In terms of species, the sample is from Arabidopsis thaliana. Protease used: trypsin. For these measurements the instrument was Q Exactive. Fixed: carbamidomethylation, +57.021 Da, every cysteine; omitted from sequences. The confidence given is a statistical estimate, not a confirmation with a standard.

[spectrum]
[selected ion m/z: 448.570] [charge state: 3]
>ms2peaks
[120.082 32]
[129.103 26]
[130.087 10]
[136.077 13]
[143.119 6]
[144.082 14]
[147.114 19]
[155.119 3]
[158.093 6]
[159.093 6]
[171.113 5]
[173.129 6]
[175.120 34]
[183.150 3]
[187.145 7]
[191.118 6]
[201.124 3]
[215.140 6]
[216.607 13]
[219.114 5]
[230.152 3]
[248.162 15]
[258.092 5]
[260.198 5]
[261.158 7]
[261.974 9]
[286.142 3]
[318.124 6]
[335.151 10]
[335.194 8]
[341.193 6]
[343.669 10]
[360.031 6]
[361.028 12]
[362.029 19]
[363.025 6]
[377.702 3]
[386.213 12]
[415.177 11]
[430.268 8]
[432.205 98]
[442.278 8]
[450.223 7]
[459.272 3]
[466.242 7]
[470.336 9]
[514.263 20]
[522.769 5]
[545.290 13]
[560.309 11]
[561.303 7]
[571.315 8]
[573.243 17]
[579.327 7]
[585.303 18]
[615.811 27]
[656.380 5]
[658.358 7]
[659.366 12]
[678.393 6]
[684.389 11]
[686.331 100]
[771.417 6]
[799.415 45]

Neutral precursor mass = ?
Result 1342.688 Da; calc: (m/z − 1.00728) × 3.

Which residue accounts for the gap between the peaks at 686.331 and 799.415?
Gap: 113.084 | Match: leucine or isoleucine (L/I) | Residue mass: 113.084

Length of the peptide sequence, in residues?
Residue count: 10.

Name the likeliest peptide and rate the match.
* IWRDDILPCR, firm

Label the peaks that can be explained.
158.093	y1-17
159.093	W immonium
175.120	y1
216.607	y3^2
258.092	internal-PC
318.124	y2-17
335.151	y2
343.669	b5^2
415.177	y3-17
432.205	y3
522.769	y8^2
545.290	y4
573.243	internal-WRDD
615.811	y9^2
686.331	b5
771.417	a6
799.415	b6

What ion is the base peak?
The peak at m/z 686.331 is the ion b5, which here means the first 5 residues (IWRDD), charge 1+.